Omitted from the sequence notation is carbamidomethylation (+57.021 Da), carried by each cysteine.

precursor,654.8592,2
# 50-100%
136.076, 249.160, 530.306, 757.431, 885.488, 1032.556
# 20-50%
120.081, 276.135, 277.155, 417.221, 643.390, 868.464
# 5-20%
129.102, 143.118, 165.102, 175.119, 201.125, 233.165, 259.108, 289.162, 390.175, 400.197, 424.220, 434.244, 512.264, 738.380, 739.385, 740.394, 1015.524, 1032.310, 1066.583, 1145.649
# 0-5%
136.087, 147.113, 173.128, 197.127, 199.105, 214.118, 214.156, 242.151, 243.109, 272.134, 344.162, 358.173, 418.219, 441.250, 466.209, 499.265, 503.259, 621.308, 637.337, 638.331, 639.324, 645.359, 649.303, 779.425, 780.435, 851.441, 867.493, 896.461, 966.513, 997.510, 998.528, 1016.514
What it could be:
#1 YLFQNILQNR: firm
Formula: C60H93N17O16
Calculated mass: 1307.6986 Da
Error: +4.0 ppm
Species: Saccharomyces cerevisiae
Measured neutral mass: 1307.704 Da
Residues whose order the peaks leave open: none
What each peak is: 1032.556 (y8), 249.160 (a2), 757.431 (y6), 885.488 (y7), 136.076 (imm. Y), 530.306 (y4), 277.155 (b2), 120.081 (imm. F), 643.390 (y5), 417.221 (y3), 276.135 (FQ internal), 868.464 (y7-NH3), 175.119 (y1), 289.162 (y2), 1015.524 (y8-NH3), 1145.649 (y9), 400.197 (y3-NH3), 390.175 (FQN internal), 424.220 (b3), 503.259 (LFQN internal), 214.156 (LQ-CO internal), 272.134 (y2-NH3), 243.109 (QN internal), 649.303 (b5-NH3), 242.151 (LQ internal)

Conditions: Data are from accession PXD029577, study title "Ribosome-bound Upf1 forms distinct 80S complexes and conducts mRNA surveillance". Sampled organism(s): Saccharomyces cerevisiae. The sample: method: Orbitrap Fusion Lumos, C-terminal FLAG tag dataset. Digest: trypsin.